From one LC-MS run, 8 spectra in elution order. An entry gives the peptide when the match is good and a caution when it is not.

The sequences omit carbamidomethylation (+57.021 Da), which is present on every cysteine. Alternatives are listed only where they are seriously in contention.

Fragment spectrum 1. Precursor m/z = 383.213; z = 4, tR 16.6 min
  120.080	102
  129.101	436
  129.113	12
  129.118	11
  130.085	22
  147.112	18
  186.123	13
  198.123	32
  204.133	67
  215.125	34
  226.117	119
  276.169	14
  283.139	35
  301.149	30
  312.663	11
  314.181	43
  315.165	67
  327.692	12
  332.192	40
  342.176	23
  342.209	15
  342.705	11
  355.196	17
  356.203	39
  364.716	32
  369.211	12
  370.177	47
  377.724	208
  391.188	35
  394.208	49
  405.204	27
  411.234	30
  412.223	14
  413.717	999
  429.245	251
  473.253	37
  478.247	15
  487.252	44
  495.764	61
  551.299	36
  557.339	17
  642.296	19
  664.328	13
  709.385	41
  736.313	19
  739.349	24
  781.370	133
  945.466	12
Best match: QATAEKQLKEAQGK
Conf.: fairly confident
Competing matches: -
Fragment matches: 129.101 is y1-H2O; 315.165 is b6^2; 204.133 is y2; 314.181 is y3-H2O; 332.192 is y3; 283.139 is b3-H2O; 301.149 is b3; 130.085 is y1-NH3; 147.112 is y1; 186.123 is y2-H2O

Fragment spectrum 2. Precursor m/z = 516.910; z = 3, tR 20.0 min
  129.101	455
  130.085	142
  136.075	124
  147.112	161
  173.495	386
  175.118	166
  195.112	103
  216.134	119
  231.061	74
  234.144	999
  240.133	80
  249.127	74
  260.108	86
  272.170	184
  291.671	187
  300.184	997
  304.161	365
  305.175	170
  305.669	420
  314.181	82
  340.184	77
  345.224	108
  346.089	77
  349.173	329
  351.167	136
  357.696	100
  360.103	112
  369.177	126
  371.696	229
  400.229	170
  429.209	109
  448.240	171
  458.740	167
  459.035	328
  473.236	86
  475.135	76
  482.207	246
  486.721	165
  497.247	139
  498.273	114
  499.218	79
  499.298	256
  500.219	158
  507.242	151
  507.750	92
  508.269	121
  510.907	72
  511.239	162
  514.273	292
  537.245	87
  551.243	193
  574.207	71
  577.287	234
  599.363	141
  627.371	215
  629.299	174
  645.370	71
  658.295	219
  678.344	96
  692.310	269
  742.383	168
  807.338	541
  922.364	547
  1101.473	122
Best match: not identified

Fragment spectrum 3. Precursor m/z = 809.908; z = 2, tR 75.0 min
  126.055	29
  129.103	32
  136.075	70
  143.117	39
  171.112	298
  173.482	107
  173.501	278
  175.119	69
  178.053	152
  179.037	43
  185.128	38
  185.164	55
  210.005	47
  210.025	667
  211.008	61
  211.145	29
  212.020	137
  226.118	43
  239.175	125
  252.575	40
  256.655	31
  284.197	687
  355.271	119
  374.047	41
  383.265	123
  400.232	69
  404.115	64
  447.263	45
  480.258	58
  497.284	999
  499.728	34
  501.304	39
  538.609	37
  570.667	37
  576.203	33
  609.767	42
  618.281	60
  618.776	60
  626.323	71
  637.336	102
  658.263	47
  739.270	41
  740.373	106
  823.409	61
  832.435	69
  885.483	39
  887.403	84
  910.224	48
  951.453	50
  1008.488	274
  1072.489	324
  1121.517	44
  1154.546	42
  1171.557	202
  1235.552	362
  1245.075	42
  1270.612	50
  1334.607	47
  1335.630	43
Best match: no confident match
A peptide near this m/z would explain some peaks: VALVYGQM(ox)NEPPGAR (2+), giving 171.112 is b2; 175.119 is y1; 284.197 is b3; 383.265 is b4; 400.232 is y4; 497.284 is y5; 626.323 is y6; 740.373 is y7; 887.403 is y8; 1072.489 is y10; 1235.552 is y11; 1334.607 is y12

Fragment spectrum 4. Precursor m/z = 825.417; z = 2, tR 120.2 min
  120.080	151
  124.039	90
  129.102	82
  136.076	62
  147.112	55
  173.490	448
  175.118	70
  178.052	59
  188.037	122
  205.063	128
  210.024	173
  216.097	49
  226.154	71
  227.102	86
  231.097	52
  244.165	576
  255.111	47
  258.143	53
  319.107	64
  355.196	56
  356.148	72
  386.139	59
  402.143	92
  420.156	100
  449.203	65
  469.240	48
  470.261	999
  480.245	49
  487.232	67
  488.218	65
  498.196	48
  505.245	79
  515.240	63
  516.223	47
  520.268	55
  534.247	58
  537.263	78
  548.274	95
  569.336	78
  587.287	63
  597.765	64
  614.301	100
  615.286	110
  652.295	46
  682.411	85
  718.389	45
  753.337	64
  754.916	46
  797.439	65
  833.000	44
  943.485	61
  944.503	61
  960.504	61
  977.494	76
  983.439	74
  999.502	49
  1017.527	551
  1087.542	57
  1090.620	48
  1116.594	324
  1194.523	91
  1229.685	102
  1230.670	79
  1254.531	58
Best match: unidentified
A peptide near this m/z would explain some peaks: GM(ox)NTLVGYDLVPEPK (2+), giving 147.112 is y1; 205.063 is b2; 244.165 is y2; 319.107 is b3; 420.156 is b4; 470.261 is y4; 682.411 is y6; 797.439 is y7; 960.504 is y8; 1017.527 is y9; 1116.594 is y10; 1229.685 is y11

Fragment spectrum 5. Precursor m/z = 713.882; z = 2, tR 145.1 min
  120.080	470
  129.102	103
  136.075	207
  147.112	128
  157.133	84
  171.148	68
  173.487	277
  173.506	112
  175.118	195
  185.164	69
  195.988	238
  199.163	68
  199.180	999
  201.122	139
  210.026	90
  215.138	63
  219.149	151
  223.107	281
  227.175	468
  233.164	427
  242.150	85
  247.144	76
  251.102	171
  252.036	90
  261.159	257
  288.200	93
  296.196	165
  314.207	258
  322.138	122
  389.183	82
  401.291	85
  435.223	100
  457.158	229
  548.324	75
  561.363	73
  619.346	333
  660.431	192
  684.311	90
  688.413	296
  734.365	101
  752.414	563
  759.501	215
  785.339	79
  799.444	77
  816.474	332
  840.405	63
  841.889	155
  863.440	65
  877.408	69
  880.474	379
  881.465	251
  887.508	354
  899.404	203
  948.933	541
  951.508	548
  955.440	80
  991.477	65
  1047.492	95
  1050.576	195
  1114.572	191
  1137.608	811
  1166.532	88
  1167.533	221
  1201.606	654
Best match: unknown
A peptide near this m/z would explain some peaks: IISYAQGFM(ox)LLR (2+), giving 175.118 is y1; 227.175 is b2; 314.207 is b3; 548.324 is y4; 752.414 is y6; 880.474 is y7; 951.508 is y8; 1114.572 is y9; 1201.606 is y10

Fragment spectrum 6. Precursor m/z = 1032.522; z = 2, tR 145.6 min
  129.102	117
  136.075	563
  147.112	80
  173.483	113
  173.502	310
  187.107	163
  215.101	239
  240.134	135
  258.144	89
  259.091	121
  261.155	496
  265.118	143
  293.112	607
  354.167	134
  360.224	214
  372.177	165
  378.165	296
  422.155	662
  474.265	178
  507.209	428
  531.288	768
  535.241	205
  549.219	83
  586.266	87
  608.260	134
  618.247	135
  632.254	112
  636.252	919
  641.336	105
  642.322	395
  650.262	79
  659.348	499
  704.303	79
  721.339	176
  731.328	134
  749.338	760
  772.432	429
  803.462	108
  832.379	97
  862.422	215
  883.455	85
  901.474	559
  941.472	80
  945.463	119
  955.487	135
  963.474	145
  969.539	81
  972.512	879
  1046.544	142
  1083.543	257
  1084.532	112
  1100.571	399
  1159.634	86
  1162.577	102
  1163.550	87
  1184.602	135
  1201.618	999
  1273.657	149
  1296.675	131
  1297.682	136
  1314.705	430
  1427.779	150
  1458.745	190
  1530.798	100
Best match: unknown
A peptide near this m/z would explain some peaks: DVYEELLTQAEIQGNVNK (2+), giving 147.112 is y1; 215.101 is b2; 261.155 is y2; 360.224 is y3; 378.165 is b3; 474.265 is y4; 507.209 is b4; 531.288 is y5; 636.252 is b5; 659.348 is y6; 749.338 is b6; 772.432 is y7; 862.422 is b7; 901.474 is y8; 963.474 is b8; 972.512 is y9; 1100.571 is y10; 1201.618 is y11; 1314.705 is y12; 1427.779 is y13

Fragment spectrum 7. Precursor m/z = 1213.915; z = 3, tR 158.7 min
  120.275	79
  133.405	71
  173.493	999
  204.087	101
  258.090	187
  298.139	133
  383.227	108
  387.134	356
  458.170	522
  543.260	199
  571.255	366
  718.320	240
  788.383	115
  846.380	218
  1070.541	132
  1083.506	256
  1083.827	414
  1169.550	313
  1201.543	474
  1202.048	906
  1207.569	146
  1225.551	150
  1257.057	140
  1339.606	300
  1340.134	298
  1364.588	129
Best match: not identified

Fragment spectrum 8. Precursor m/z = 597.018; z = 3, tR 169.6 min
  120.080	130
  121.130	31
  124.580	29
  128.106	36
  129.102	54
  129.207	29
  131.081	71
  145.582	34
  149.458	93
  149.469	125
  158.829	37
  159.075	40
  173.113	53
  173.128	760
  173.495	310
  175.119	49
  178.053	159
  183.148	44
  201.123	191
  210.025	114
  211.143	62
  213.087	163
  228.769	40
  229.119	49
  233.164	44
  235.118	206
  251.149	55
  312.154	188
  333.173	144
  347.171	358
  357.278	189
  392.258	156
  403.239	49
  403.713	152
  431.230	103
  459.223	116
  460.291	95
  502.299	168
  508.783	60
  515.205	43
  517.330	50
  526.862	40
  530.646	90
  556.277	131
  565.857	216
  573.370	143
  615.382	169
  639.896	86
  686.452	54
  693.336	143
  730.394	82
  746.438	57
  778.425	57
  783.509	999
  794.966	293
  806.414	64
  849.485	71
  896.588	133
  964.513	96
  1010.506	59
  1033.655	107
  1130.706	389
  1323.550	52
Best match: none found

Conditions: The specimen is from Mus musculus. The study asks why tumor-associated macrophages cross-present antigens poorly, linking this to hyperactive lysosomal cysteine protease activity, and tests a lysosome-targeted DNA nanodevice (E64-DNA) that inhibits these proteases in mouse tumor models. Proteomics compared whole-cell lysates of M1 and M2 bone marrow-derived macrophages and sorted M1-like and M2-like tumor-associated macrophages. Enzyme used for proteolysis: trypsin. The fragmentation method was HCD, and the measurements were made on Orbitrap Fusion Lumos.